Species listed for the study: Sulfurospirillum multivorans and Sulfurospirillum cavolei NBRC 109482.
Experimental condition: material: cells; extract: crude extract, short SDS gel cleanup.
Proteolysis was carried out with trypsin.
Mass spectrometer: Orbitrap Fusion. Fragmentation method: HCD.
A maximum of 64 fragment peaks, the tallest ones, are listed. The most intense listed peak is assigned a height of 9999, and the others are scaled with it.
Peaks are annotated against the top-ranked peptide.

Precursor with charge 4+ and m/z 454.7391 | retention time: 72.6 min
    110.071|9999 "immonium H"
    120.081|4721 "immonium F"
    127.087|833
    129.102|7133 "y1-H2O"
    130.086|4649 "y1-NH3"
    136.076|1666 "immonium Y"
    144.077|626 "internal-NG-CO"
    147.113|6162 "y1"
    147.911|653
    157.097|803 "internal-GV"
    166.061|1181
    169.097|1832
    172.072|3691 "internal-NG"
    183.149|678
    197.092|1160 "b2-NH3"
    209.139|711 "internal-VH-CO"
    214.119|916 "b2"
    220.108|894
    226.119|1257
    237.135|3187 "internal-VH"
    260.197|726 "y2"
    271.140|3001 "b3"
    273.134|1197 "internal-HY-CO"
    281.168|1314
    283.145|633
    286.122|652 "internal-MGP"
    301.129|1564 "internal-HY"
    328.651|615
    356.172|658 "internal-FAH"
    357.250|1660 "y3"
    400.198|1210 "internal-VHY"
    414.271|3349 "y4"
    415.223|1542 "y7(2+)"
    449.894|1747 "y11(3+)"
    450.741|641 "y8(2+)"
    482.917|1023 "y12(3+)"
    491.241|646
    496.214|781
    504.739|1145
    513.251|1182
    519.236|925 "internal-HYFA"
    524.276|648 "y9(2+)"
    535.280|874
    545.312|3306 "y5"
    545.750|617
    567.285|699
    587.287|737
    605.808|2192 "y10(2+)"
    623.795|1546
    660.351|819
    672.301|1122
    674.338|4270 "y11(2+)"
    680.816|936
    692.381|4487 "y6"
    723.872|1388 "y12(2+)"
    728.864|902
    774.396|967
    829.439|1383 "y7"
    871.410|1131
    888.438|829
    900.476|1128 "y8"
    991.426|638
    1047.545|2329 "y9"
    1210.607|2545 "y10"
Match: VNGVVHYFAHFMGPLK
Assignment confidence: confident, 99%
Not ruled out: none close
Mods: none; Explained intensity: 78%; Observed mass: 1814.927 Da